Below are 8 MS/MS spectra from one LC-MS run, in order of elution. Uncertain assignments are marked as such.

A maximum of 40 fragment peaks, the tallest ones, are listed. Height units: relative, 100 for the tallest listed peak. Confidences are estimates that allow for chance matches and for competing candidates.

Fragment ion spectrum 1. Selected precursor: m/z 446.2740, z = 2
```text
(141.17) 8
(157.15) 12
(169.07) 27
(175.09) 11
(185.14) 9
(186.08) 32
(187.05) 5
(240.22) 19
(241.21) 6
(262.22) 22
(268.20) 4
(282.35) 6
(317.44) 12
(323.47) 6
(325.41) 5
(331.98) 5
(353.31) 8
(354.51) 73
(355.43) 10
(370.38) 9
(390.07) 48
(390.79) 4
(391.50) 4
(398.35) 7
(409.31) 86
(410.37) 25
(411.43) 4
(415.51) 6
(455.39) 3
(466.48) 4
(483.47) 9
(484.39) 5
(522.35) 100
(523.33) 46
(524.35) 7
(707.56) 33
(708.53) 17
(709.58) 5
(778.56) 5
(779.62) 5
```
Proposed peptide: LAK[+57.0215]IFSR
Probability correct: 90%
Calculated monoisotopic mass: 890.5338 Da
Explained intensity: 73%
Cleavages seen: 6 of 6
From protein: Lysozyme-like protein 1 (LOC100517051, A0A8D0UA14)
Position in protein: 27-33
Annotation: 157.15 (a2 or y1-H2O), 175.09 (y1), 185.14 (b2), 262.22 (y2), 353.31 (b3-NH3), 354.51 (y5++), 370.38 (b3), 390.07 (y6++), 409.31 (y3), 410.37 (y3 iso1), 455.39 (a4), 466.48 (b4-NH3), 483.47 (b4), 522.35 (y4), 523.33 (y4 iso1), 707.56 (y5), 708.53 (y5 iso1), 778.56 (y6)

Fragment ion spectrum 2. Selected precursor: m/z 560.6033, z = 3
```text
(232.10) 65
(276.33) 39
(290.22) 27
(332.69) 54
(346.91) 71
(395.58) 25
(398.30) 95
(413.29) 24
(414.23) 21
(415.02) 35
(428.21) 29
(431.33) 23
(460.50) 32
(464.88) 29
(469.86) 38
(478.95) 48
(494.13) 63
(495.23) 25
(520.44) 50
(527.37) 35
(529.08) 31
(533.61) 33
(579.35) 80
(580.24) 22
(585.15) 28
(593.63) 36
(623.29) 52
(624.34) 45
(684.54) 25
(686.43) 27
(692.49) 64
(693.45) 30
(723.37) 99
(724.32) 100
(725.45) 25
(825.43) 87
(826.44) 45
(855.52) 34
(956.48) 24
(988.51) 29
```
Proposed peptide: HRWVIYTTEM[+15.9949]N[+0.9840]GR
Probability correct: 98%
Calculated monoisotopic mass: 1678.7886 Da
Explained intensity: 54%
Cleavages seen: 7 of 12
Annotation: 232.10 (y2), 290.22 (b4++), 346.91 (b5++ or y3), 413.29 (y7++), 428.21 (b6++), 478.95 (b7++), 494.13 (y4), 495.23 (y4 iso1), 579.35 (b4), 580.24 (b4 iso1), 623.29 (y5), 692.49 (b5), 693.45 (b5 iso1), 724.32 (y6), 725.45 (y6 iso1), 825.43 (y7), 826.44 (y7 iso1), 855.52 (b6), 956.48 (b7), 988.51 (y8)

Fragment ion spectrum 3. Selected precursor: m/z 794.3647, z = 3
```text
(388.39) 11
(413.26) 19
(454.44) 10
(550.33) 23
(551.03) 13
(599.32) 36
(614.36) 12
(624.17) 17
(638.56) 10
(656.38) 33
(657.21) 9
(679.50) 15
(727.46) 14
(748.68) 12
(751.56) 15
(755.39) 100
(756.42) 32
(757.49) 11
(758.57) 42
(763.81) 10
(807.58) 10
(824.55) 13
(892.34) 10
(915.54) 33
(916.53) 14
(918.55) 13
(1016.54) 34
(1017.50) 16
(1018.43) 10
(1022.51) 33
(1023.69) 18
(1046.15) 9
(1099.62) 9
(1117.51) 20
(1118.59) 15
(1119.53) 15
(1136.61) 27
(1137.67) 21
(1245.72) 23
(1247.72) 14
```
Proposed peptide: C[+39.9949]LRGEGVC[+57.0215]TTQNSQQC[+57.0215]MLKK
Probability correct: 70%
Annotation: 388.39 (y3), 413.26 (b3), 550.33 (b10-H2O++), 599.32 (b5), 614.36 (b11-H2O++), 656.38 (b6), 657.21 (b6 iso1), 679.50 (y5), 727.46 (a7), 755.39 (b7), 756.42 (b7 iso1), 807.58 (y6), 892.34 (y15++), 915.54 (b8), 916.53 (b8 iso1), 918.55 (y7-NH3), 1016.54 (b9), 1017.50 (b9 iso1), 1022.51 (y8), 1023.69 (y8 iso1), 1117.51 (b10), 1136.61 (y9), 1137.67 (y9 iso1), 1245.72 (b11)

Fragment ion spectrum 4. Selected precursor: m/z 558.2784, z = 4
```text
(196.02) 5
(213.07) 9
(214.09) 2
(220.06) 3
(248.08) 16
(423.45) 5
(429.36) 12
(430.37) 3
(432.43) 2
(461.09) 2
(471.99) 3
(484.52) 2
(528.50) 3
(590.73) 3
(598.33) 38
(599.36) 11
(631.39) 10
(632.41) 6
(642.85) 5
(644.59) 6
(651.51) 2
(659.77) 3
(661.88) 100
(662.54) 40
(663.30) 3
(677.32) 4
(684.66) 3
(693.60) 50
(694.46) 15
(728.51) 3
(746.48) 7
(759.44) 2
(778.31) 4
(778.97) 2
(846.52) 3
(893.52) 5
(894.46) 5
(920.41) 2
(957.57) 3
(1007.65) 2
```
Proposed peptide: SC[+57.0215]GGVLRDPPGKIFN[+0.9840]SDGPQK
Probability correct: 70%
Other possibilities: SC[+57.0215]GGVLRDPPGKIFNSDGPQ[+0.9840]K, 15%
Too few site-determining ions to place the modification firmly.
Annotation under the best match: 248.08 (b2), 423.45 (b8++), 429.36 (y4), 430.37 (y4 iso1), 471.99 (b9++), 631.39 (y6), 661.88 (y19+++), 693.60 (y13++), 728.51 (y7-H2O), 746.48 (y7), 893.52 (y8)

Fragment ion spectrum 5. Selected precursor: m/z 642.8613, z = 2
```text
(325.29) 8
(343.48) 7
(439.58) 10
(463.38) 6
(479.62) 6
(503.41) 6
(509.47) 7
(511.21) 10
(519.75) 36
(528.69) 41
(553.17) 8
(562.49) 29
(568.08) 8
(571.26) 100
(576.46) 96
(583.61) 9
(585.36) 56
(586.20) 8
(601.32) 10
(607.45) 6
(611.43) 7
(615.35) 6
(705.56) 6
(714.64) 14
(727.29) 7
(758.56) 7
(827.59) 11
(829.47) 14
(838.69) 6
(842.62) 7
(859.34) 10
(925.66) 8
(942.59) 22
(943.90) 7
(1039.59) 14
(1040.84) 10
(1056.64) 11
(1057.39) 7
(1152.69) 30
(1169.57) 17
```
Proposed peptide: QTIIATEK[+57.0215]NIP
Probability correct: 60%
Other possibilities: QTIIATE[+57.0215]KNIP, 10%
Too few site-determining ions to place the modification firmly.
Annotation under the best match: 325.29 (b3-H2O or y3-H2O), 509.47 (b5-H2O), 528.69 (y9++ or b9++), 576.46 (b10-H2O++), 585.36 (b10++), 611.43 (b6-NH3), 758.56 (y6), 829.47 (y7), 942.59 (y8 or b8), 1039.59 (b9-NH3), 1056.64 (b9), 1152.69 (b10-NH3), 1169.57 (b10)

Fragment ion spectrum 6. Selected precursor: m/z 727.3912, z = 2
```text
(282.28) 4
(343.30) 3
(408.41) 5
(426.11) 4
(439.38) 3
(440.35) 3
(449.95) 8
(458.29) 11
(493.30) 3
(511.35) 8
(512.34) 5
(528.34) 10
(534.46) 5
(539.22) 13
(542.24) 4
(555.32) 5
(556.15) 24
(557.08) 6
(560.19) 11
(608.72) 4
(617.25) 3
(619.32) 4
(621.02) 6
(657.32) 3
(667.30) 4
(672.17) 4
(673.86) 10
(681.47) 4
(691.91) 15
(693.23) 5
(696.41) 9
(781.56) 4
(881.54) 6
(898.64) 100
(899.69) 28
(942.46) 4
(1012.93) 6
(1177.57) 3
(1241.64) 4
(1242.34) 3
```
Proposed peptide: NVN[+0.9840]GGIPQLGSLQR
Probability correct: 75%
Annotation: 426.11 (b5-NH3), 449.95 (y8++), 528.34 (a6), 539.22 (b6-NH3), 556.15 (b6), 557.08 (b6 iso1), 560.19 (y5), 621.02 (y12++), 781.56 (b8), 881.54 (y8-NH3), 898.64 (y8), 899.69 (y8 iso1)

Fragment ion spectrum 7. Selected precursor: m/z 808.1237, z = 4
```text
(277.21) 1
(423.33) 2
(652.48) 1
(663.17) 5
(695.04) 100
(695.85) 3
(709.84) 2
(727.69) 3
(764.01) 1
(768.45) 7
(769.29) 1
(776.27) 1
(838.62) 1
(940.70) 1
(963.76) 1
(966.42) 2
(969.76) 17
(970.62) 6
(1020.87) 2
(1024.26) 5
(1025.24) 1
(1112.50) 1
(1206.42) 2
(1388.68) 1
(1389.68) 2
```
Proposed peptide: C[+57.0215]RVAGM[+31.9898]GVC[+57.0215]RIPDTSHYVSFDGSYHAVR
Probability correct: 35%
Annotation: 695.04 (b12++), 969.76 (y17++), 1024.26 (y27+++), 1389.68 (b12)

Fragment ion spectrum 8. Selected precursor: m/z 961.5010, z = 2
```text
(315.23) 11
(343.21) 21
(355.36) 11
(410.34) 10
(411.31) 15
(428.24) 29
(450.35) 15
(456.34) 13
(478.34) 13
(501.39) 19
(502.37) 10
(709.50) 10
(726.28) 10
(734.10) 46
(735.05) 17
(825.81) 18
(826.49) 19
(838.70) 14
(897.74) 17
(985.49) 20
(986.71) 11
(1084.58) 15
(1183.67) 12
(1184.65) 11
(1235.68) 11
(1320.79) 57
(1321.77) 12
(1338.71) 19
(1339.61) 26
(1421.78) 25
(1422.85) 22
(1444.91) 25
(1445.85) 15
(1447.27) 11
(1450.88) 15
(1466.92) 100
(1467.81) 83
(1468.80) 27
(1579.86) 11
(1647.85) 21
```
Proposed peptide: VGDAIPSVVVFEGEPEKK with a sodium ion in place of a proton (+21.982 Da) (unlocalised)
Probability correct: 90%
Annotation: 315.23 (a4), 343.21 (b4), 428.24 (a5), 456.34 (b5), 501.39 (y4), 734.10 (y13++), 985.49 (y8), 1084.58 (y9), 1183.67 (y10), 1184.65 (y10 iso1), 1235.68 (b12), 1421.78 (b14), 1422.85 (b14 iso1), 1466.92 (y13), 1467.81 (y13 iso1), 1579.86 (y14), 1647.85 (b16)

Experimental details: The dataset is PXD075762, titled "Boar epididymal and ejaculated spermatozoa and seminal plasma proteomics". In terms of species, the sample is from Sus scrofa domesticus. The sample: strain: Pietrain; material: ejaculated spermatozoa; health: mature fertile; fraction: gel band 17; extract: SDS extraction, SDS-PAGE in-gel tryptic digest. Digestion protease: trypsin. Mass spectrometer: LTQ Orbitrap Velos. Fragmentation method: CID. Expect fragment mass errors of up to 0.5 m/z.